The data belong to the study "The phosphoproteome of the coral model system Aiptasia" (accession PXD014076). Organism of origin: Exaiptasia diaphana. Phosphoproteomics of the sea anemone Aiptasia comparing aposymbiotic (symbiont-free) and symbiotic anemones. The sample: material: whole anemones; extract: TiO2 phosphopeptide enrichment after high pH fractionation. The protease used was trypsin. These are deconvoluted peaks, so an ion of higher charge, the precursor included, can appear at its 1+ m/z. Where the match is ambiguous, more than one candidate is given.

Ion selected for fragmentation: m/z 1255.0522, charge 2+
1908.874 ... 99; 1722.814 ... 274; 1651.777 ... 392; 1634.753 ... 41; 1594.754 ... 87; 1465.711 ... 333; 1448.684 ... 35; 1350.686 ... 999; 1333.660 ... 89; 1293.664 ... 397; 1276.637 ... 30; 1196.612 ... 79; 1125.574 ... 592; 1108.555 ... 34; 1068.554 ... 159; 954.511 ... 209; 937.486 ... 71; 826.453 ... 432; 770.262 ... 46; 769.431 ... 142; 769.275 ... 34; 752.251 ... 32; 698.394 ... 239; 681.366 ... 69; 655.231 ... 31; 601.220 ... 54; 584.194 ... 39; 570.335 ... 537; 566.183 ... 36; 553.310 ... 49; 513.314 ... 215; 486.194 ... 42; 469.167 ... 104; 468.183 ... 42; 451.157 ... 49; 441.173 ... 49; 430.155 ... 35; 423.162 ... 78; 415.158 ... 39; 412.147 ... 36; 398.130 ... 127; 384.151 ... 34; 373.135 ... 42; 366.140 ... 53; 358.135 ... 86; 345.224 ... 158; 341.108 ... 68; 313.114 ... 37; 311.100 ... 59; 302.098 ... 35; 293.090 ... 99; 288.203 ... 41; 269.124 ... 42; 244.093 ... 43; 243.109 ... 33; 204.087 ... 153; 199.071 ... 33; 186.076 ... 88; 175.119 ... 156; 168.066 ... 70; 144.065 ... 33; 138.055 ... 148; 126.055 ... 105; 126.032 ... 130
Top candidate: NGAN[+0.9840]GADGEAGEDGPAGNQGAQGPAGLR (prob. 0.45); N[+0.9840]GANGADGEAGEDGPAGNQGAQGPAGLR (prob. 0.45)
The peaks do not settle the modification site.
Measured neutral mass: 2508.090 Da
Peak annotations, taking the likeliest candidate:
- y1, 175.119
- b3, 243.109
- int GAN[+0.9840], 244.093
- y2, 288.203
- int DGE, 302.098
- b4-NH3, 341.108
- y3, 345.224
- b4, 358.135
- int ADGE, 373.135
- b5-NH3, 398.130
- b5, 415.158
- b6-H2O, 468.183
- b6-NH3, 469.167
- b6, 486.194
- y5, 513.314
- y6-NH3, 553.310
- y6, 570.335
- b7-NH3, 584.194
- b7, 601.220
- y7-NH3, 681.366
- y7, 698.394
- b9-H2O, 769.275
- y8, 769.431
- b9-NH3, 770.262
- y9, 826.453
- y10-NH3, 937.486
- y10, 954.511
- y11, 1068.554
- y12-NH3, 1108.555
- y12, 1125.574
- y13, 1196.612
- y14-NH3, 1276.637
- y14, 1293.664
- y15-NH3, 1333.660
- y15, 1350.686
- y16-NH3, 1448.684
- y16, 1465.711
- y17, 1594.754
- y18-NH3, 1634.753
- y18, 1651.777
- y19, 1722.814
- y21, 1908.874